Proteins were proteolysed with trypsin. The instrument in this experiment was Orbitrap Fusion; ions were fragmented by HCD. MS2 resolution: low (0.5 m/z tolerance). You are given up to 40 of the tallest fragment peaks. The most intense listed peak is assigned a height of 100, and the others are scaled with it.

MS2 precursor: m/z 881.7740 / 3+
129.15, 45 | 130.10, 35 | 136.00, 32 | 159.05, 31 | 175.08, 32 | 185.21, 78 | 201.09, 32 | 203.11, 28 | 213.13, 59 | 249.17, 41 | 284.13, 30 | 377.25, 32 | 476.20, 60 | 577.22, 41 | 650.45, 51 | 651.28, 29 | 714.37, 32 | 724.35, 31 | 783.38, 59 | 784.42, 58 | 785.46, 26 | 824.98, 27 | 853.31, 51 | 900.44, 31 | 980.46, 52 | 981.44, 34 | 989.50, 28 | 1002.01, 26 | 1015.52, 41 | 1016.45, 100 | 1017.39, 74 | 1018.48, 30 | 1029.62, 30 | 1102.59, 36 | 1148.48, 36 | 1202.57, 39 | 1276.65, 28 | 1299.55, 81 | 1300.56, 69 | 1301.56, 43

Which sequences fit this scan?
1. TTIWTEKELLEPSVYEFAETEK (99%)

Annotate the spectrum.
y(8)+ 1016.45 | y(11)+ 1299.55 | y(8)+ M+1 1017.39 | y(11)+ M+1 1300.56 | y(11)++ 650.45 | y(7)+ 853.31 | y(1)-H2O+ 129.15 | y(5)+ 577.22 | y(10)+ 1202.57 | b(9)+ 1102.59 | y(3)+ 377.25 | a(2)+ 175.08 | Imm-Y 136.00 | y(6)+ 724.35 | Imm-W 159.05 | b(2)+ 203.11 | b(8)+ 989.50

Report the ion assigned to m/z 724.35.
m/z 724.35 is labelled y(6)+, which refers to the last 6 residues (FAETEK), charge 1+.